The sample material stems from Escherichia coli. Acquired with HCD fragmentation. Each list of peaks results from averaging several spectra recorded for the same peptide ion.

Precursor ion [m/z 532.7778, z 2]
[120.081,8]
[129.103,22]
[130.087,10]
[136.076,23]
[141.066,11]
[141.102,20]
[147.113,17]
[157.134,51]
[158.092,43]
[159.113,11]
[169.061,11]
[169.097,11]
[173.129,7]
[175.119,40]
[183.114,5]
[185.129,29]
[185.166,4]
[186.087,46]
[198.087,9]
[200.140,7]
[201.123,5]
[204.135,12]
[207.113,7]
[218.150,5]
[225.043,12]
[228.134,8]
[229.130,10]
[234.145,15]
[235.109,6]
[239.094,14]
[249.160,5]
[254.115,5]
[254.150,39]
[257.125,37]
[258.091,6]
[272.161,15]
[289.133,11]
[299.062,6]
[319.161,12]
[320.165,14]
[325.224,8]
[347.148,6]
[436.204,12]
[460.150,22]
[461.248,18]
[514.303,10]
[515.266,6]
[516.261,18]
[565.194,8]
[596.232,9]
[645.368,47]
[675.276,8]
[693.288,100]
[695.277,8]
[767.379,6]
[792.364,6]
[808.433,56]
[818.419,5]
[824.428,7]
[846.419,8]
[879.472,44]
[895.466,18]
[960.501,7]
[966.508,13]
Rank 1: NAAYLASQAR
Reliability: 0.99
Share of listed intensity explained: 40%; Backbone bonds with an ion: 5 of 9; Stretches of unproven order: N1-A2, L5-A6, S7-A9
Assigned peaks:
175.12	y1 +R
461.25	y4 +SQA
645.37	y6 +LA
808.43	y7 +Y
879.47	y8 +A
186.09	b2 +NA
257.13	b3 +A
169.06	b2-NH3
515.27	b5-H2O
158.09	a2
229.13	a3
254.15	internal LAS-H2O
272.16	internal LAS
136.08	Y immonium